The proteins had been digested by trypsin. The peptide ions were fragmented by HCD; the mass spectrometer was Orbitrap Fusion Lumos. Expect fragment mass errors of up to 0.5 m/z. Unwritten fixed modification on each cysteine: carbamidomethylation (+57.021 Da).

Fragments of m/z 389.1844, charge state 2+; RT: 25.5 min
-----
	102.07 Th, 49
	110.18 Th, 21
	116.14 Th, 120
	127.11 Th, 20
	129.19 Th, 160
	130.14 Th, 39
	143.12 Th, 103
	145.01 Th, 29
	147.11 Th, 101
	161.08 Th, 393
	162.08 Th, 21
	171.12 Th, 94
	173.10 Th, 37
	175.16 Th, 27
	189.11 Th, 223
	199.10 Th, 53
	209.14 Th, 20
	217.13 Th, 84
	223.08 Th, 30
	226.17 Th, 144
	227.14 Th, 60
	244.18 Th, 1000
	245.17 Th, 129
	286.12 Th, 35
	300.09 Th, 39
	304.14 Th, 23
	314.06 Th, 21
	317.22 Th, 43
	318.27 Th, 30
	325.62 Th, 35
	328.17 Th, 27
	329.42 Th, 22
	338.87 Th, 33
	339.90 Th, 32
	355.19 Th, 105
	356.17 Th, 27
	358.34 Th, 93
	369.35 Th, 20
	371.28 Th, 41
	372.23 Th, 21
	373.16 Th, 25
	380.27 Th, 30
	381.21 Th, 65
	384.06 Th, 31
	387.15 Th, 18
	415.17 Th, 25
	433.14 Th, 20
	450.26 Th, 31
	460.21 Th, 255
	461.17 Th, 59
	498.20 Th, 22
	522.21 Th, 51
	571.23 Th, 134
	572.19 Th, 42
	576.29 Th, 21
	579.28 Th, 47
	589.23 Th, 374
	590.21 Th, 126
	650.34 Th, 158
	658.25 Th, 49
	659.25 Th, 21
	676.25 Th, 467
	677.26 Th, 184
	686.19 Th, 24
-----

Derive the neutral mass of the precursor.
Take the m/z, subtract 1.00728, multiply what remains by 2, and you get 776.354 Da.

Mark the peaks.
y1: 147.11
a2: 161.08
b2-18: 171.12
b2: 189.11
y2-18: 226.17
y2: 244.18
b3-18: 300.09
y3-18: 355.19
y3: 373.16
b4-18: 387.15
y4: 460.21
y4 isotope: 461.17
y5-18: 571.23
y5: 589.23
y5 isotope: 590.21
y6-18: 658.25
y6: 676.25
y6 isotope: 677.26

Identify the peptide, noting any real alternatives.
TSESEPK
Conf.: 99%